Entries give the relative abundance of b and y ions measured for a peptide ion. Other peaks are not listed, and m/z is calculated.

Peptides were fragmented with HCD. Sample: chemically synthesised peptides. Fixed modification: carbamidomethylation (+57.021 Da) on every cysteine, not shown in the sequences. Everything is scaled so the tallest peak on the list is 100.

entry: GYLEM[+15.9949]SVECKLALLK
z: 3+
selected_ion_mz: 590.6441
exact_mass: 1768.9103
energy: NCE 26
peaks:
[147.113,6] [y1]
[221.092,36] [b2]
[260.197,5] [y2]
[334.176,11] [b3]
[373.281,2] [y3]
[423.267,4] [y7²⁺]
[444.318,3] [y4]
[463.219,1] [b4]
[487.789,4] [y8²⁺]
[537.323,3] [y9²⁺]
[557.402,2] [y5]
[580.839,11] [y10²⁺]
[654.357,35] [y11²⁺]
[718.878,76] [y12²⁺]
[775.420,100] [y13²⁺]
[845.528,3] [y7]
[974.570,5] [y8]
[1160.671,2] [y10]

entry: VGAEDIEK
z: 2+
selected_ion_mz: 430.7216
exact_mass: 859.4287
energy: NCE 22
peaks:
[147.113,5] [y1]
[157.097,31] [b2]
[228.134,6] [b3]
[276.155,3] [y2]
[352.677,4] [y6²⁺]
[357.177,2] [b4]
[381.187,2] [y7²⁺]
[389.239,4] [y3]
[472.204,2] [b5]
[504.266,6] [y4]
[633.309,11] [y5]
[704.346,35] [y6]
[714.330,1] [b7]
[761.368,100] [y7]

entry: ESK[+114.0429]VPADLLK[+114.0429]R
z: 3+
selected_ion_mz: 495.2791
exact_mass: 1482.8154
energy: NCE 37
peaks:
[175.119,37] [y1]
[217.082,2] [b2]
[265.674,3] [y3²⁺]
[322.216,3] [y4²⁺]
[328.174,2] [b5²⁺]
[417.257,66] [y2]
[459.220,11] [b3]
[463.775,13] [y7²⁺]
[530.341,100] [y3]
[558.288,11] [b4]
[643.425,67] [y4]
[758.452,83] [y5]
[829.489,41] [y6]
[841.405,3] [b7]
[926.542,44] [y7]
[954.489,2] [b8]
[1025.610,2] [y8]

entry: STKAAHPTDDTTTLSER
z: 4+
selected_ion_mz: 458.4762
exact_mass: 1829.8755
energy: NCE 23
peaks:
[175.119,9] [y1]
[189.087,5] [b2]
[252.642,10] [y4²⁺]
[298.661,3] [b6²⁺]
[303.166,10] [y5²⁺]
[304.162,7] [y2]
[391.194,100] [y3]
[455.225,5] [b9²⁺]
[458.216,53] [y12³⁺]
[504.278,64] [y4]
[512.738,19] [b10²⁺]
[563.262,27] [b11²⁺]
[569.765,1] [y10²⁺]
[596.315,14] [b6]
[605.325,47] [y5]
[613.786,17] [b12²⁺]
[664.310,16] [b13²⁺]
[706.373,3] [y6]

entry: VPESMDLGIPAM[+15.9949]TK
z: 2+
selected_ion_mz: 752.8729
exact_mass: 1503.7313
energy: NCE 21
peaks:
[563.286,100] [y5]
[703.339,78] [y13²⁺]
[733.391,33] [y7]
[772.355,11] [b7]
[846.475,11] [y8]
[942.460,44] [b9]
[961.502,11] [y9]

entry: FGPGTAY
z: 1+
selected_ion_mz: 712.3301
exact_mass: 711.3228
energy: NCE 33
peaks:
[182.081,13] [y1]
[205.097,6] [b2]
[253.118,12] [y2]
[302.150,5] [b3]
[354.166,7] [y3]
[359.171,17] [b4]
[411.187,4] [y4]
[460.219,13] [b5]
[508.240,100] [y5]
[531.256,10] [b6]
[565.262,21] [y6]

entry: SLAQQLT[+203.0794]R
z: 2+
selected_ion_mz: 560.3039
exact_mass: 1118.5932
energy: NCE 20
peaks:
[175.119,17] [y1]
[201.123,100] [b2]
[272.160,45] [b3]
[400.219,24] [b4]
[424.727,18] [y5²⁺]
[460.246,30] [y6²⁺]
[479.246,16] [y2]
[528.278,15] [b5]
[592.330,25] [y3]
[641.362,14] [b6]
[720.389,35] [y4]
[848.447,37] [y5]
[919.484,69] [y6]